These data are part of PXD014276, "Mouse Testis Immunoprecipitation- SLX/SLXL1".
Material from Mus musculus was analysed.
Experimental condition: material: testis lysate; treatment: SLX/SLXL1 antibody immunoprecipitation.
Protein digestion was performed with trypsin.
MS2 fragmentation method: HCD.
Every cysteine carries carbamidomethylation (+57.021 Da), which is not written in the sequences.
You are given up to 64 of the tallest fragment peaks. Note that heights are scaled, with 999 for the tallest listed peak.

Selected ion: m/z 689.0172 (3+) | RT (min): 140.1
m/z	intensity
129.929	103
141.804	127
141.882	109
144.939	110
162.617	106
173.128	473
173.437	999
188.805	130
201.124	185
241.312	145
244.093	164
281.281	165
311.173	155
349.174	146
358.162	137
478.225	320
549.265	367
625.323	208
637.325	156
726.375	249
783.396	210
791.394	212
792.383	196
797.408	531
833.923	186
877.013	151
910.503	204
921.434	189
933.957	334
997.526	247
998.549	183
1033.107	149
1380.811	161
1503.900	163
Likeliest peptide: ENLEDLLGPSSIATYLDSK
Conf.: 0.90
Modified residues: none
Precursor mass error: +1.7 ppm
Intensity explained: 22%
Bonds covered: 6 of 18
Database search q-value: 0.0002
From protein: CDK5 regulatory subunit-associated protein 2 (Cdk5rap2, Q8K389)
Position in protein: 1072-1090
Species: Mus musculus
Residues the ladder does not order: E1-N2, L3-S10, S11-I12, Y15-L16, D17-K19
Identified fragments:
b2 244.09
y3 349.17
int(LED) 358.16
y5 625.32
y6 726.38
y7 797.41
y9 997.53